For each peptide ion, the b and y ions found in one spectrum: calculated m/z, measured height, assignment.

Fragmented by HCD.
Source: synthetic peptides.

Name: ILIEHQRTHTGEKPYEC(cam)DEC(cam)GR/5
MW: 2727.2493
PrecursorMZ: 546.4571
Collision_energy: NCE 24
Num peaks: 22
175.119 4 y1
196.589 7 y3(2+)
227.175 100 b2
232.140 21 y2
261.110 2 y4(2+)
318.624 2 y5(2+)
340.259 4 b3
392.171 76 y3
398.639 7 y6(2+)
410.563 4 b10(3+)
521.214 29 y4
564.817 12 b9(2+)
636.241 18 y5
645.002 11 b16(3+)
698.346 11 b17(3+)
708.306 6 y17(3+)
736.688 33 b18(3+)
750.298 4 y12(2+)
753.992 10 y18(3+)
779.702 11 b19(3+)
796.271 8 y6
797.006 5 y19(3+)

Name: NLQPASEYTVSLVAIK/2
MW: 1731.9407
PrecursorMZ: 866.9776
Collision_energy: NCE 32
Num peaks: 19
147.113 10 y1
228.134 45 b2
260.197 7 y2
331.234 15 y3
356.193 68 b3
430.302 9 y4
524.283 1 b5
543.386 6 y5
611.315 1 b6
630.419 22 y6
689.385 13 y13(2+)
729.487 10 y7
830.535 19 y8
993.598 20 y9
1122.641 8 y10
1209.672 16 y11
1280.710 7 y12
1377.762 100 y13
1505.821 3 y14

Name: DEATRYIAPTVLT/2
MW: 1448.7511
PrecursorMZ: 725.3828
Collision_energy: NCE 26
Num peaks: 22
120.066 4 y1
233.150 43 y2
245.077 6 b2
316.114 2 b3
332.218 2 y3
417.162 1 b4
460.727 8 b8(2+)
509.254 7 b9(2+)
530.318 41 y5
559.777 25 b10(2+)
573.263 4 b5
601.356 17 y6
609.312 31 b11(2+)
665.854 16 b12(2+)
736.326 4 b6
849.410 47 b7
920.447 100 b8
1017.500 1 b9
1118.548 25 b10
1134.652 3 y10
1217.616 70 b11
1330.700 2 b12

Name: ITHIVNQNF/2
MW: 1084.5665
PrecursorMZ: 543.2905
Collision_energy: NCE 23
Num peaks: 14
166.086 70 y1
280.129 60 y2
339.700 6 b6(2+)
352.198 20 b3
403.730 31 b7(2+)
408.188 10 y3
460.751 100 b8(2+)
465.282 37 b4
522.231 26 y4
564.350 63 b5
621.299 7 y5
678.393 35 b6
806.452 97 b7
920.495 68 b8